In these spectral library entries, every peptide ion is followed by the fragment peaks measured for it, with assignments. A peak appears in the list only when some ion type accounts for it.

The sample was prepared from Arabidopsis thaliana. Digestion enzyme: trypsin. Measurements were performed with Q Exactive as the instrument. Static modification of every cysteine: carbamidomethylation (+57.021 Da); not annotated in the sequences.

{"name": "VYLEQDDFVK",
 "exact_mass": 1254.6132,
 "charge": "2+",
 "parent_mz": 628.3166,
 "x": [120.082,129.103,130.087,136.076,147.114,215.140,225.123,235.145,243.135,249.160,263.140,277.156,378.131,393.251,508.281,623.306,734.334,751.363,862.392,880.413,993.494,1156.558],
 "RelativeIntensity": [204,226,109,999,219,205,34,775,239,144,355,37,29,110,89,56,100,151,95,335,454,98],
 "ion": ["immonium F","y1-H2O","y1-NH3","immonium Y","y1","internal-LE-CO","internal-LE-H2O","a2","internal-LE","internal-YL-CO","b2","internal-YL","internal-DDF","y3","y4","y5","y6-NH3","y6","y7-H2O","y7","y8","y9"]}
Reliability: high, 99%

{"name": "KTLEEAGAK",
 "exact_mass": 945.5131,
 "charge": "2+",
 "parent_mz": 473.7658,
 "x": [129.103,130.088,147.114,187.145,197.130,200.141,212.140,213.125,215.141,218.151,230.152,243.133,275.173,330.133,346.210,372.179,457.244,464.761,465.255,604.294,717.382,800.415,818.429],
 "RelativeIntensity": [999,200,312,59,30,37,61,61,80,96,36,21,156,21,242,22,69,87,106,267,539,142,727],
 "ion": ["y1-H2O","y1-NH3","y1","internal-TL-CO","internal-TL-H2O","y2-H2O","b2-H2O","b2-NH3","internal-TL","y2","b2","internal-LE","y3","internal-EEA","y4","internal-LEE","y5-H2O","precursor-H2O^2+","precursor-NH3^2+","y6","y7","b8","y8"]}
Reliability: high, 99%

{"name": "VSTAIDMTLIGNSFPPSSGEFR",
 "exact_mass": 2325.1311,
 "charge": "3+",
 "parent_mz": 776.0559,
 "x": [120.082,169.098,175.121,187.108,226.120,249.125,270.146,277.119,322.189,341.183,359.194,372.192,390.190,438.717,461.207,682.319,779.373,801.384,858.410,859.406,876.427,1023.494,1110.523,1281.584],
 "RelativeIntensity": [501,46,125,46,41,84,76,76,106,70,28,50,93,438,45,103,345,49,48,56,999,108,27,61],
 "ion": ["immonium F","b2-H2O","y1","b2","y3^2+","internal-EF-CO","b3-H2O","internal-EF","y2","b4-H2O","b4","internal-IGNS","y7^2+","y8^2+","internal-IDMT","y6","y7","b8-H2O","y8-H2O","y8-NH3","y8","y9","y10","y12"]}
Reliability: high, 99%